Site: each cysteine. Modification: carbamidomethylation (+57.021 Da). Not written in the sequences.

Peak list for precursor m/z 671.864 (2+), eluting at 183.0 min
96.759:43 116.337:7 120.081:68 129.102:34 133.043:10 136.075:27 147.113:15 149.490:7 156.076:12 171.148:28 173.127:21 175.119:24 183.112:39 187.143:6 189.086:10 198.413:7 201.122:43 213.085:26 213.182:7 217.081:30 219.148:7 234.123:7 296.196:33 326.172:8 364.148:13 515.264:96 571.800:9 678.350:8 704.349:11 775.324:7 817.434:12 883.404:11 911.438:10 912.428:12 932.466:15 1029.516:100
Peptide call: VTIPDLTNENVK (very high)
Mods: none; Intensity explained: 56%; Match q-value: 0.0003; Neutral mass: 1341.713 Da; Residues the ladder does not order: V1-T2, T7-V11
Peak labels:
- y1 +K, 147.113
- y6, 704.349
- y7 +L, 817.434
- y8 +D, 932.466
- y9 +P, 1029.516
- y9²⁺, 515.264
- y10²⁺ +I, 571.800
- b2 +VT, 201.122
- y1-H2O, 129.102
- b2-H2O, 183.112
- b3-H2O, 296.196
- a2, 173.127
- internal PD, 213.085
- internal IPD, 326.172

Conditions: The sample was obtained from Trichoplax sp. H2. Experimental condition: material: whole animals. The digest was prepared with trypsin. Acquisition: HCD on Q Exactive.